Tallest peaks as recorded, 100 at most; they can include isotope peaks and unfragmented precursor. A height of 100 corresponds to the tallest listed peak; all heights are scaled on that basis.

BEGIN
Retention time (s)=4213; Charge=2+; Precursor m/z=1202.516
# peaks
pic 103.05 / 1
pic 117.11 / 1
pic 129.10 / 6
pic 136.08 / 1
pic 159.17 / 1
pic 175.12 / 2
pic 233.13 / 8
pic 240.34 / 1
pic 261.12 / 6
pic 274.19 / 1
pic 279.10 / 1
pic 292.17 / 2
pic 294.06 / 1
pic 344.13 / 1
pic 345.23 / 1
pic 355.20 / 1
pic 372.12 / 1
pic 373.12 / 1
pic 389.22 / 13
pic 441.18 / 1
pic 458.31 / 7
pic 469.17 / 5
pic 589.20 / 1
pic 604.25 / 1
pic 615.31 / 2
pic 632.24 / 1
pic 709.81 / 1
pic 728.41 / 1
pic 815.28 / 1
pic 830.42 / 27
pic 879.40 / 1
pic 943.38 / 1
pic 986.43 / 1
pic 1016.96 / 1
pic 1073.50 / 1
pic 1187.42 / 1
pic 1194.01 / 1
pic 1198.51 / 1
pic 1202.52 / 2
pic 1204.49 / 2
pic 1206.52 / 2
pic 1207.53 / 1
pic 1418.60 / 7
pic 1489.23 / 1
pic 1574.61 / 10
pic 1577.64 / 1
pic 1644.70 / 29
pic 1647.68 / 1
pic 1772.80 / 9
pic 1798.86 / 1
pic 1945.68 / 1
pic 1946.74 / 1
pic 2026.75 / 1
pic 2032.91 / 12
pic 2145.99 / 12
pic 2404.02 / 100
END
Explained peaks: y(1) 175.12, y(2) 274.19, y(3) 345.23, y(4) 458.31, y(7) 830.42, y(10) 1206.52, y(12) 1418.60, y(12)++ 709.81, y(14) 1644.70, y(15) 1772.80, y(17) 2032.91, y(17)++ 1016.96, y(18) 2145.99, y(18)++ 1073.50, b(3) 372.12, b(4) 469.17, b(5) 632.24, b(8) 986.43, b(10) 1198.51, b(13) 1574.61, b(16) 1946.74, a(4) 441.18, a(5) 604.25, precursor-NH3++ 1194.01, precursor++ 1202.52, precursor 2404.02, int. PY-CO 233.13, int. PY 261.12, int. YK 292.17, int. KPE 355.20, int. PDC(cam) 373.12, int. PYK 389.22, int. PDC(cam)TD 589.20, int. PYKPE 615.31, Y immonium 136.08, y(10) 13C 1207.53
Rank 1: C(pyrocam)DIPYKPEPDC(cam)TDPC(cam)DLAVR, probability 0.75
Observed mass: 2403.017 Da

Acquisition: Species of origin: Drosophila melanogaster. Recorded for this sample: strain: w1118; material: sperm from seminal vesicles; time: 7 days old; medium: cornmeal medium. Proteolytic enzyme: trypsin. The experiment used Q Exactive as its mass spectrometer.